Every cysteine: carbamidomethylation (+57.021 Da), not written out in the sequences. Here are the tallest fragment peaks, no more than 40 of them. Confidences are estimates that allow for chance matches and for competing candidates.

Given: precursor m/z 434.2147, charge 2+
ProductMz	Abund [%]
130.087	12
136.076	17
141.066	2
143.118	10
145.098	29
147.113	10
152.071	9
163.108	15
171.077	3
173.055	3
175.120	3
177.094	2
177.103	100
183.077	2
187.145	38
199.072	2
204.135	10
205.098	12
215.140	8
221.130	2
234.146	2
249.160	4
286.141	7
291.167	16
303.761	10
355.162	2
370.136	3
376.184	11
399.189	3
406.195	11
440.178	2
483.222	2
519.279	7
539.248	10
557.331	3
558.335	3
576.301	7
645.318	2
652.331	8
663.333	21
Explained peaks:
m/z 147.113: y1
m/z 204.135: y2
m/z 406.195: y4
m/z 576.301: y6
m/z 663.333: y7
m/z 205.098: b2
m/z 130.087: y1-NH3
m/z 645.318: y7-H2O
m/z 177.103: a2
m/z 173.055: DG internal
Hits:
1) GFSLGSDGK (95%)
PTMs: none
Elemental formula: C37H58N10O14
Calculated monoisotopic mass: 866.4134 Da
Precursor mass error: +1.7 ppm
Share of listed intensity explained: 44%
Backbone bonds with an ion: 5 of 8
Measured neutral mass: 866.415 Da
Cleavage: one end was not made by the enzyme
Order not fixed by the main ion series: G1-F2, L4-G5, S6-D7

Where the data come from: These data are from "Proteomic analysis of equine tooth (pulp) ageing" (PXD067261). The sample comes from Equus caballus. Recorded for this sample: material: dental pulp of cheek tooth; extract: guanidine hydrochloride extract. Digestion: trypsin. The instrument used was Q Exactive HF.